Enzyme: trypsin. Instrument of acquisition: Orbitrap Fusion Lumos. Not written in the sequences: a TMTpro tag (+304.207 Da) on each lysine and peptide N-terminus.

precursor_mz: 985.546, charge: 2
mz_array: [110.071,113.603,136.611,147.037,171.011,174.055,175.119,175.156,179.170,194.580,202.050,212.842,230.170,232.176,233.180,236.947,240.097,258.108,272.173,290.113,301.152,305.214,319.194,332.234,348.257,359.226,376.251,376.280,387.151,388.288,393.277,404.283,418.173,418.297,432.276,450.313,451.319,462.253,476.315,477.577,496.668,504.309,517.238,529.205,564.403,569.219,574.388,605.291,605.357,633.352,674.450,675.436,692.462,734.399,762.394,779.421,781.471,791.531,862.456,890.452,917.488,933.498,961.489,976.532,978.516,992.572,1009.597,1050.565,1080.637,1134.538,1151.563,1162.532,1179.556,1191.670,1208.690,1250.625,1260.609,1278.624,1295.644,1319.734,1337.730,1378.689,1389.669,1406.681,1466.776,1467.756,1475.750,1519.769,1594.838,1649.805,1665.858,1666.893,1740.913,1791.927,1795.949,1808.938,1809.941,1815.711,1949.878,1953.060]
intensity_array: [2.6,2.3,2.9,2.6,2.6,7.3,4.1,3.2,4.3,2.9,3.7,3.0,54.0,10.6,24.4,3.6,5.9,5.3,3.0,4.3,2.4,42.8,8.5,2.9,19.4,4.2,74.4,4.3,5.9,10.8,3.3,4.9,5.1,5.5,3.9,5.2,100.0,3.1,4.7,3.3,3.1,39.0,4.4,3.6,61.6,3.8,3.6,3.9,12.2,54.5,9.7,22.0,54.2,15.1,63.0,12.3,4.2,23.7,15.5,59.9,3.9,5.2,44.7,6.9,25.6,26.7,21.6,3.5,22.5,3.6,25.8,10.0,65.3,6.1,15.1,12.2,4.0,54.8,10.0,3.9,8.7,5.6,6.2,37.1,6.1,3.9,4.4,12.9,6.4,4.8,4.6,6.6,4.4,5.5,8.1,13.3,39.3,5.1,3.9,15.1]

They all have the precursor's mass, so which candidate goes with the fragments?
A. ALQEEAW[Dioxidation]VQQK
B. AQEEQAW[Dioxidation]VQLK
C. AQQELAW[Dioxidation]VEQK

Answer: B
b and y ions that find a matching peak: 4 for A, 20 for B and 6 for C.

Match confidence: 90%
Fragment matches:
m/z 451.319: y1
m/z 376.251: b1
m/z 1179.556: b7
m/z 762.394: b4
m/z 564.403: y2
m/z 890.452: b5
m/z 1278.624: b8
m/z 633.352: b3
m/z 692.462: y3
m/z 961.489: b6
m/z 305.214: tag ion
m/z 504.309: b2
m/z 1406.681: b9
m/z 992.572: y5-17
m/z 1151.563: a7
m/z 791.531: y4
m/z 1080.637: y6
m/z 675.436: y3-17
m/z 1009.597: y5
m/z 348.257: a1
m/z 862.456: a5
m/z 734.399: a4
m/z 1208.690: y7
m/z 1519.769: b10
m/z 605.357: a3
m/z 1250.625: a8
m/z 1162.532: b7-17
m/z 674.450: y3-18
m/z 1337.730: y8
m/z 976.532: parent-18^2
m/z 1594.838: y10
m/z 1389.669: b9-17
m/z 1191.670: y7-17
m/z 1466.776: y9
m/z 240.097: QE-18 internal
m/z 387.151: QEE internal
m/z 1378.689: a9
m/z 258.108: QE internal
m/z 933.498: a6
m/z 418.173: QAW[Dioxidation] internal
m/z 476.315: a2
m/z 517.238: QAW[Dioxidation]V internal
m/z 290.113: AW[Dioxidation] internal
m/z 1260.609: b8-18
m/z 1319.734: y8-18